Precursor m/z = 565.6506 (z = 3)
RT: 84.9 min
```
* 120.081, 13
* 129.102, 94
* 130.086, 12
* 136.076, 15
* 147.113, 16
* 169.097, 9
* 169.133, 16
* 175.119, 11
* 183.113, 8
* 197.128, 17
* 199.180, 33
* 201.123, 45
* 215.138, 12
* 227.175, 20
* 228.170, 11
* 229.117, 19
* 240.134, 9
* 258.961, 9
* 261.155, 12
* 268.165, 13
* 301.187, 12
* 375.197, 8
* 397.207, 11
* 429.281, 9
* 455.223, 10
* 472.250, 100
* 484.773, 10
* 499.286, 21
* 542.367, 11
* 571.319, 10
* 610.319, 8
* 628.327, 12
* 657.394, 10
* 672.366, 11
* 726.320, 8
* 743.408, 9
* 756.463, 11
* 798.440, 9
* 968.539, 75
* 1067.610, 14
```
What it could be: {"VEGDVKVPDVDIKGPK": "98%"}
Molecular formula: C75H127N19O25; Precursor error: +2.9 ppm; Cleavages seen: 10 of 15; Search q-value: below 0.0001; Measured neutral mass: 1693.930 Da; Residues the ladder does not order: G3-K6, P8-D9, G14-P15
Interpreted peaks:
```
* 120.081, 13 <unknown>
* 129.102, 94 <y1-H2O>
* 130.086, 12 <y1-NH3>
* 136.076, 15 <unknown>
* 147.113, 16 <y1>
* 169.097, 9 <unknown>
* 169.133, 16 <unknown>
* 175.119, 11 <unknown>
* 183.113, 8 <unknown>
* 197.128, 17 <unknown>
* 199.180, 33 <unknown>
* 201.123, 45 <a2>
* 215.138, 12 <unknown>
* 227.175, 20 <unknown>
* 228.170, 11 <unknown>
* 229.117, 19 <b2>
* 240.134, 9 <unknown>
* 258.961, 9 <unknown>
* 261.155, 12 <unknown>
* 268.165, 13 <unknown>
* 301.187, 12 <y3>
* 375.197, 8 <unknown>
* 397.207, 11 <unknown>
* 429.281, 9 <y4>
* 455.223, 10 <unknown>
* 472.250, 100 <unknown>
* 484.773, 10 <y9^2>
* 499.286, 21 <unknown>
* 542.367, 11 <y5>
* 571.319, 10 <unknown>
* 610.319, 8 <b6-H2O>
* 628.327, 12 <b6>
* 657.394, 10 <y6>
* 672.366, 11 <unknown>
* 726.320, 8 <unknown>
* 743.408, 9 <unknown>
* 756.463, 11 <y7>
* 798.440, 9 <y15^2>
* 968.539, 75 <y9>
* 1067.610, 14 <y10>
```

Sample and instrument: The study covers Macaca mulatta and Rattus norvegicus. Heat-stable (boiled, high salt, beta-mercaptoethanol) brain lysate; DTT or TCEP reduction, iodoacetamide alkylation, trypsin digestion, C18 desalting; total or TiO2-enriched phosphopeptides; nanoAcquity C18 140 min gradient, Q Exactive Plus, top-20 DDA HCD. Sample conditions: material: dorsolateral prefrontal cortex; time: 25.3 years of age; age group: aged; extract: heat-stable fraction, total lysate (unenriched). Protease used: trypsin.